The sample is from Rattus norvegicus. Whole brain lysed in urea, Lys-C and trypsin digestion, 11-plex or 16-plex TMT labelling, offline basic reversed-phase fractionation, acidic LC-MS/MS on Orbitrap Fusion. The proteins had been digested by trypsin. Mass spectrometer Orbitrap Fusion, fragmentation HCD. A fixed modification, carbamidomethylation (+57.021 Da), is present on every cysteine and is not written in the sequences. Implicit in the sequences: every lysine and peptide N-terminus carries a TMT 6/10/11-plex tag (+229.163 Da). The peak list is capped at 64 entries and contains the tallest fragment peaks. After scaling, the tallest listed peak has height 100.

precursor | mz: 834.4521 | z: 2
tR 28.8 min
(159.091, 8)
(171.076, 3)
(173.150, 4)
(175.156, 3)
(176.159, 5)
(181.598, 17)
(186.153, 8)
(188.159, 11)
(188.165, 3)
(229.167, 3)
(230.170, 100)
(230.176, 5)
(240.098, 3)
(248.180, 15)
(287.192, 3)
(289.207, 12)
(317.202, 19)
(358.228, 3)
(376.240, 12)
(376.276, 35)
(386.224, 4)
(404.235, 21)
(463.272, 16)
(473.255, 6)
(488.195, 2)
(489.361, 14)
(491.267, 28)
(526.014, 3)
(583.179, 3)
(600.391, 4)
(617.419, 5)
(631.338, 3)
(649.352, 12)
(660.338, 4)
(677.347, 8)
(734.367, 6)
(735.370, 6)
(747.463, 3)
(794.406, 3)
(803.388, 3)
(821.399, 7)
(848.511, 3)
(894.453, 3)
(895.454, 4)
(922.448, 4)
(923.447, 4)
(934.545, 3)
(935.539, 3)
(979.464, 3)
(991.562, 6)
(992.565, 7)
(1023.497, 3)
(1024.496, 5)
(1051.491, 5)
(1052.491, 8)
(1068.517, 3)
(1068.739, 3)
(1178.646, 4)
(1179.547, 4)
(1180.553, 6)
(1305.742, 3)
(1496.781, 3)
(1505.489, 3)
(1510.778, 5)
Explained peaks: y1 = 376.276; y2 = 489.361; y3 = 617.419; y6 = 934.545; y7 = 991.562; b1 = 317.202; b2 = 404.235; b3 = 491.267; b4 = 677.347; b5 = 734.367; b6 = 821.399; b7 = 922.448; b8 = 1051.491; b9 = 1179.547; y3-NH3 = 600.391; b2-H2O = 386.224; b3-H2O = 473.255; b6-H2O = 803.388; a1 = 289.207; a2 = 376.240; a3 = 463.272; a4 = 649.352; a7 = 894.453; a8 = 1023.497; immonium W = 159.091; cleaved tag = 230.170; b7 isotope = 923.447; y7 isotope = 992.565
Top candidate: SSSWGSTEQLK
Est. probability: 0.99
Close rivals: none found
Modifications: only the fixed ones
Mass error: -2.1 ppm
Matched intensity: 68%
Backbone bonds with an ion: 10 of 10
Source protein: Family with sequence similarity 117, member B (Fam117b, F1M8D5)
Location: 266-276
Taxon: Rattus norvegicus